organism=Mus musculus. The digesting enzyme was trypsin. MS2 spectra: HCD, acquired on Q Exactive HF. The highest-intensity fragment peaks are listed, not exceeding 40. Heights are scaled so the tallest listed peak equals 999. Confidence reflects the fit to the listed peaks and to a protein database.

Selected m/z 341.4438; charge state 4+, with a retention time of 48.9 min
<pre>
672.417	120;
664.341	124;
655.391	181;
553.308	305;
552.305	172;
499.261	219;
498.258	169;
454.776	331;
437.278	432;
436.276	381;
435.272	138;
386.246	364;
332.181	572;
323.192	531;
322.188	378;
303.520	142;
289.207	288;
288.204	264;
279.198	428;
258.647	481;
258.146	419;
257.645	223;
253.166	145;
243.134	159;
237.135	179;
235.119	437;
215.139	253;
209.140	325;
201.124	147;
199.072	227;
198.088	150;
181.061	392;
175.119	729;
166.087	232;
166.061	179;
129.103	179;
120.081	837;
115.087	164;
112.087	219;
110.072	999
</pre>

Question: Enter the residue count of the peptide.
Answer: A total of 11 residues.

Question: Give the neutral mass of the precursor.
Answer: Applying (m/z − 1.00728) × 4 yields 1361.746 Da.

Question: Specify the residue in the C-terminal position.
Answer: Arginine, written R.

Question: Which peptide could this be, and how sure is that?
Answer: LEDPHVDIIRR (near certain)

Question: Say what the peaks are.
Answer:
- y1+, 175.119
- y4++, 279.198
- y5+, 672.417
- y6++, 386.246
- y7++, 454.776
- y7+++, 303.520
- b2+, 243.134
- y5-NH3+, 655.391
- y9-NH3++, 552.305
- a2+, 215.139
- H immonium, 110.072
- R-NH3 immonium, 112.087

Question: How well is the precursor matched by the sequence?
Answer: The calculated value is m/z 341.4427, and the resulting error is +3.3 ppm.

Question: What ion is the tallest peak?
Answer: m/z 110.072 represents H immonium, namely the immonium ion of histidine.

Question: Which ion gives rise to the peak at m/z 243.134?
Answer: m/z 243.134 is labelled b2+, which refers to the first 2 residues (LE), charge 1+.